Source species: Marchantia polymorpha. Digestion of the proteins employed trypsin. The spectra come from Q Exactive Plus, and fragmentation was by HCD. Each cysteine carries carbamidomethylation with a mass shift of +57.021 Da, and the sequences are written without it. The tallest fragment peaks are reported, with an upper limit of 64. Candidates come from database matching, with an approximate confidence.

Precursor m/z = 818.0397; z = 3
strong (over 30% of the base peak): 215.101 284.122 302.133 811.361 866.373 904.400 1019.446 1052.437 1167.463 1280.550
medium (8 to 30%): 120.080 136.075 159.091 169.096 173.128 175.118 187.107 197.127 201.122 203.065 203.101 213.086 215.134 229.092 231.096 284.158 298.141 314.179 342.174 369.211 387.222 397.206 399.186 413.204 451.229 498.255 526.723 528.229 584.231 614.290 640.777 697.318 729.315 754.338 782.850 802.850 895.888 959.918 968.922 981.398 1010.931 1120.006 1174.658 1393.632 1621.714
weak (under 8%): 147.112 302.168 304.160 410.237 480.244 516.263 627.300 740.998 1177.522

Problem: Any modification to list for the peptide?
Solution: No reportable modification.

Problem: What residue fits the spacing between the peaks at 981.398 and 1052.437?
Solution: The separation is 71.039, consistent with alanine (A) at residue mass 71.037.

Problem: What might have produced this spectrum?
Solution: {"VDSLTEWGGNLLDADHDYFER": 0.99}

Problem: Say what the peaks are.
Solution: {"120.080": "immonium F", "136.075": "immonium Y", "159.091": "immonium W", "173.128": "internal SL-CO", "175.118": "y(1)", "187.107": "a(2)", "201.122": "internal SL", "203.065": "internal DS", "203.101": "internal TE-CO", "213.086": "internal TE-H2O", "215.101": "b(2)", "229.092": "internal GGN", "231.096": "internal TE", "284.122": "b(3)-H2O", "284.158": "internal SLT-H2O", "302.133": "b(3)", "302.168": "internal SLT", "304.160": "y(2)", "342.174": "internal GGNL", "397.206": "b(4)-H2O", "451.229": "y(3)", "498.255": "b(5)-H2O", "516.263": "b(5)", "526.723": "y(8)(2+)", "584.231": "y(9)(2+)", "614.290": "y(4)", "627.300": "b(6)-H2O", "640.777": "y(10)(2+)", "697.318": "y(11)(2+)", "729.315": "y(5)", "754.338": "y(12)(2+)", "782.850": "y(13)(2+)", "802.850": "y(14)-NH3(2+)", "811.361": "y(14)(2+)", "866.373": "y(6)", "895.888": "y(15)-NH3(2+)", "904.400": "y(15)(2+)", "959.918": "y(16)-H2O(2+)", "968.922": "y(16)(2+)", "981.398": "y(7)", "1010.931": "y(17)-NH3(2+)", "1019.446": "y(17)(2+)", "1052.437": "y(8)", "1167.463": "y(9)", "1280.550": "y(10)", "1393.632": "y(11)", "1621.714": "y(14)"}